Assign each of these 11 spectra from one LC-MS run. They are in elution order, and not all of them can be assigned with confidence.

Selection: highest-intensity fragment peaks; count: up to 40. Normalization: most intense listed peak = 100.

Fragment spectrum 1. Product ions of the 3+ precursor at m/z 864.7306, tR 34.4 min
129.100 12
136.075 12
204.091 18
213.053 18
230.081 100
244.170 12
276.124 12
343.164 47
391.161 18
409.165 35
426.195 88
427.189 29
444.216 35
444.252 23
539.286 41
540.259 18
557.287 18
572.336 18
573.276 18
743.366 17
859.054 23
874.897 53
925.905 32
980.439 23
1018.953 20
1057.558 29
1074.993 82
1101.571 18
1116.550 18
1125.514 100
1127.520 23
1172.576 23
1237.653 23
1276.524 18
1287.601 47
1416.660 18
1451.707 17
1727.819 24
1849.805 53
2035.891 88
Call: DNLTLWTSDMQDDGADEIKEAPK - 0.99
Ions assigned:
y2: 244.17
y4: 444.25
y5: 572.34
y10: 1057.56
y11: 1172.58
y12: 1287.60
y16++: 874.90
y17: 1849.81
y18: 2035.89
y20++: 1125.51
b2: 230.08
b3: 343.16
b4: 444.22
b5: 557.29
b6: 743.37
b19++: 1074.99
b2-NH3: 213.05
b4-H2O: 426.20
b4-NH3: 427.19
b5-H2O: 539.29
b5-NH3: 540.26
prec-NH3+++: 859.05

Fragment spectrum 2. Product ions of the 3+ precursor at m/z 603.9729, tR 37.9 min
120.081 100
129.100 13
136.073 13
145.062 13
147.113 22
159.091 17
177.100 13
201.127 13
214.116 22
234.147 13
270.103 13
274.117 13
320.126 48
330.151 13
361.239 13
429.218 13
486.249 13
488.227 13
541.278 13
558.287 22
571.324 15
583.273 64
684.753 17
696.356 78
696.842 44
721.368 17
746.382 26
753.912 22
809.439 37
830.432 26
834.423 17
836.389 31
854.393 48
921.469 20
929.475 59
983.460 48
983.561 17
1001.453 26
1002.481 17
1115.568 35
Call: EALRDPGDFLLSDFSK - 0.90
Ions assigned:
y1: 147.11
y2: 234.15
y5: 583.27
y6: 696.36
y7: 809.44
b8: 854.39
b9: 1001.45
b7-H2O: 721.37
b8-H2O: 836.39
b9-H2O: 983.46
int(GDF): 320.13
Imm-F: 120.08

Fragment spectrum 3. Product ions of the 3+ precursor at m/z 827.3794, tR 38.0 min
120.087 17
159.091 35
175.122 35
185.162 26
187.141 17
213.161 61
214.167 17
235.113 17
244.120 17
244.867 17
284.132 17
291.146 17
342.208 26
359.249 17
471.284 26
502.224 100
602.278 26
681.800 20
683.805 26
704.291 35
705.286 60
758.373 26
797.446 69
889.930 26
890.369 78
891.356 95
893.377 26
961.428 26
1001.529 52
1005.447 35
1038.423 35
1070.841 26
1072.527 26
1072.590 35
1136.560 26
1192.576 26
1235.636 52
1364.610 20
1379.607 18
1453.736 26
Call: VLEVPHEGPMC[+57.0215]DLLWSDPDDR - 0.90
Ions assigned:
y1: 175.12
y4: 502.22
y6: 704.29
y7: 890.37
b2: 213.16
b3: 342.21
b12: 1364.61
a2: 185.16
Imm-W: 159.09

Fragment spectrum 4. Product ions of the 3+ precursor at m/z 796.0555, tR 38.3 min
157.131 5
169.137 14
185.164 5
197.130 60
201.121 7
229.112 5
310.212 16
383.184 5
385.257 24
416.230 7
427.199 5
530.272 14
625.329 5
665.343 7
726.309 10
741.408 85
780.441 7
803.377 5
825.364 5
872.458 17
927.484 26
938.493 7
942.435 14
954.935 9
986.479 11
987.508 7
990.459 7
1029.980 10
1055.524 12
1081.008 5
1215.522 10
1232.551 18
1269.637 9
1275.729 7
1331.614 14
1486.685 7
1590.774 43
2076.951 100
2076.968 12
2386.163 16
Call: ETSPQNSVVIVDMNMPMQPLR - 0.90
Ions assigned:
y3: 385.26
y6: 741.41
y7: 872.46
y8: 986.48
y10: 1232.55
y11: 1331.61
b9: 942.44
b10: 1055.52
b12: 1269.64
y10-NH3: 1215.52
b7-H2O: 726.31
b8-H2O: 825.36
int(PQNSVV): 625.33

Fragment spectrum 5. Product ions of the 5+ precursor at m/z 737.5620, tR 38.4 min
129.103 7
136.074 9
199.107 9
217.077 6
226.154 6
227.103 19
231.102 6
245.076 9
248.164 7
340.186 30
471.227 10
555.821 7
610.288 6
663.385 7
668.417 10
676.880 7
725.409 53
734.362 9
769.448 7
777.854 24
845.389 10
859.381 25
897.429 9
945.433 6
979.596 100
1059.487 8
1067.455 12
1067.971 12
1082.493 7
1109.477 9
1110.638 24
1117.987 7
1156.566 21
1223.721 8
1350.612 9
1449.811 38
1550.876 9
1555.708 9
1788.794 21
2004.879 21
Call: KPEEIGAGDQGHMFGYATDETPELMPLTHVLATK - 0.99
Ions assigned:
y2: 248.16
y6: 668.42
y7: 769.45
y9: 979.60
y10: 1110.64
y10++: 555.82
y11: 1223.72
y12++: 676.88
y13: 1449.81
y13++: 725.41
y14: 1550.88
b2: 226.15
b9: 897.43
b11: 1082.49
b12++: 610.29
b13: 1350.61
b15++: 777.85
b16++: 859.38
b17: 1788.79
b18++: 945.43
b19: 2004.88
b20++: 1067.46
b21++: 1117.99
y1-H2O: 129.10
b21-NH3++: 1109.48
int(TP): 199.11
int(PE): 227.10
int(DE): 245.08
int(PEL): 340.19
int(PELM): 471.23
Imm-Y: 136.07

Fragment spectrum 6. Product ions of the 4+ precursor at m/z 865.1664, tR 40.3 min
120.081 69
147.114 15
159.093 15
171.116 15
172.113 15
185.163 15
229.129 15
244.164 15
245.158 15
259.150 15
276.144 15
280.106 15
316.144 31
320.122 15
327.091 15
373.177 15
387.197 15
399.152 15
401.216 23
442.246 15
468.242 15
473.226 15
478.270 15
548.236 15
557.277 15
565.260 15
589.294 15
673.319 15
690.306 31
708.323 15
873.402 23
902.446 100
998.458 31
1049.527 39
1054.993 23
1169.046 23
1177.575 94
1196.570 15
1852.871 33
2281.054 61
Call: FRC[+57.0215]PEVLFQPSMIGMEAAGIHETTYNSIMK - 0.60
Ions assigned:
y1: 147.11
y4: 478.27
y17: 1852.87
y21: 2281.05
b5: 690.31
b7: 902.45
b8: 1049.53
b9: 1177.58
b9++: 589.29
y22-NH3++: 1196.57
Imm-F: 120.08

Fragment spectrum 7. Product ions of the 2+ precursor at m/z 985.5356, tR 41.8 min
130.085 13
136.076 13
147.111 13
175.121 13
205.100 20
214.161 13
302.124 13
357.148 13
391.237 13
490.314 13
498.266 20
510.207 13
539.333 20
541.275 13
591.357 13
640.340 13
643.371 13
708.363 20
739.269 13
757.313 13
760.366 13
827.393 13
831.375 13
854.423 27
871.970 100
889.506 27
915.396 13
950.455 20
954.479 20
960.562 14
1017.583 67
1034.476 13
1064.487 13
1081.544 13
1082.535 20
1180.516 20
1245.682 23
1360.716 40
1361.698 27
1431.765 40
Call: AGVPITADDLGAGGALTVLMK - 0.99
Ions assigned:
y1: 147.11
y3: 391.24
y4: 490.31
y5: 591.36
y9: 889.51
y10: 960.56
y11: 1017.58
y13: 1245.68
y14: 1360.72
y15: 1431.77
y18++: 871.97
b12: 1081.54
y1-NH3: 130.09
b16-H2O: 1361.70

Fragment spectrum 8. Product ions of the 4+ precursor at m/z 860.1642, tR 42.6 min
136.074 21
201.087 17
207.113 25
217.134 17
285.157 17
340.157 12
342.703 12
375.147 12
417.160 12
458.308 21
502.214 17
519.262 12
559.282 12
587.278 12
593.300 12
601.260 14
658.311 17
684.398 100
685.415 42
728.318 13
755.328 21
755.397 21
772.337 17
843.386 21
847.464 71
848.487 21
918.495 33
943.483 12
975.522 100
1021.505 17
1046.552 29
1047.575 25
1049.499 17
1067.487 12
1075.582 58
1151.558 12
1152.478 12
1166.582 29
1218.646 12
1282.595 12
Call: AEATDVANAVLDGTDC[+57.0215]VMLSGETAAGAYPELAVR - 0.90
Ions assigned:
y4: 458.31
y6: 684.40
y6++: 342.70
y7: 847.46
y8: 918.50
y9: 975.52
y10: 1046.55
y12: 1218.65
b2: 201.09
b6: 587.28
b7: 658.31
b8: 772.34
b9: 843.39
b8-NH3: 755.33
int(VAN): 285.16
int(SGET): 375.15
int(EATD): 417.16
Imm-Y: 136.07

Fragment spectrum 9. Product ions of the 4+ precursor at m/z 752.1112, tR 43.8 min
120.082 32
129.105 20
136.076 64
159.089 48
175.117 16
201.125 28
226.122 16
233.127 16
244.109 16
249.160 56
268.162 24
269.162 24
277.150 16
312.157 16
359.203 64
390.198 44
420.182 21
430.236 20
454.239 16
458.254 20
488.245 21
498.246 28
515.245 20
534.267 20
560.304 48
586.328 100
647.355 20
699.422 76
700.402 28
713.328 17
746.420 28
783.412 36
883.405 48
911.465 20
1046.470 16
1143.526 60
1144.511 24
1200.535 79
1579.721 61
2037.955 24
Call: EVTWPIGWPVGGFPGPQGPYYC[+57.0215]GIGADK - 0.90
Ions assigned:
y4: 390.20
y6: 560.30
y8: 883.41
y9: 1046.47
y10: 1143.53
y11: 1200.54
y13++: 713.33
y15: 1579.72
b7: 783.41
b3-H2O: 312.16
a2: 201.13
int(GW): 244.11
int(PGPQGP): 534.27
Imm-F: 120.08
Imm-Y: 136.08

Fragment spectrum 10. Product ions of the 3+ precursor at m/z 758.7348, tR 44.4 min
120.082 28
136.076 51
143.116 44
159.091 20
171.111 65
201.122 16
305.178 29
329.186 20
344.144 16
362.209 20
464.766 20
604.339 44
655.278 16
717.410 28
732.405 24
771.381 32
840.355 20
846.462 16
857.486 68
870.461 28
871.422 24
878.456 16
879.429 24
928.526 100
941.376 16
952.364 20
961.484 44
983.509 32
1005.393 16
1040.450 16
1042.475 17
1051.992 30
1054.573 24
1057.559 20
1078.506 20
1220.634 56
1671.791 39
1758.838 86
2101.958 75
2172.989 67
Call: VSNWANVVLAYEPVWAIGTGK - 0.90
Ions assigned:
y3: 305.18
y4: 362.21
y7: 732.41
y9: 928.53
y9++: 464.77
y10: 1057.56
y11: 1220.63
b7: 771.38
b8: 870.46
b10: 1054.57
b6-NH3: 655.28
Imm-Y: 136.08
Imm-W: 159.09

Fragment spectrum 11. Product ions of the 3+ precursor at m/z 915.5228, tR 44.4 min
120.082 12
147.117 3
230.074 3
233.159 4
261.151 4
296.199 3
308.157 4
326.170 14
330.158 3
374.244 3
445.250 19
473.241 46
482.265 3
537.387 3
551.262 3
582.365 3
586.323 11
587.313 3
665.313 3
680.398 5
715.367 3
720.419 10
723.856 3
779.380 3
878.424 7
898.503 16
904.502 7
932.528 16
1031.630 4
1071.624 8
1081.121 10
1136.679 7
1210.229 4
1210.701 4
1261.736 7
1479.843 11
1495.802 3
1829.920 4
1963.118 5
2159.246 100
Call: [-17.0265]-QTIFLPVVGLVDPDKLKPGDLVGVNK - 0.90
Ions assigned:
y2: 261.15
y9: 898.50
y14: 1479.84
y18++: 932.53
y19: 1963.12
y21: 2159.25
y22++: 1136.68
b3: 326.17
b4: 473.24
b5: 586.32
y21-NH3++: 1071.62
b3-H2O: 308.16
int(PVV): 296.20
int(IFL): 374.24
Imm-F: 120.08

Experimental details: Sample organism: Actinidia chinensis. EVs pelleted by ultracentrifugation (100000 g) from germination medium, lysed in RIPA, S-trap trypsin digestion, RP-HPLC (C18 microflow) on TripleTOF 6600+, data-dependent acquisition (Top 30). Sample details: material: extracellular vesicles from pollen; treatment: germinated pollen; medium: germination medium (10% sucrose, boric acid, calcium nitrate). Digestion of the proteins employed trypsin. The measurements were made on TripleTOF 6600.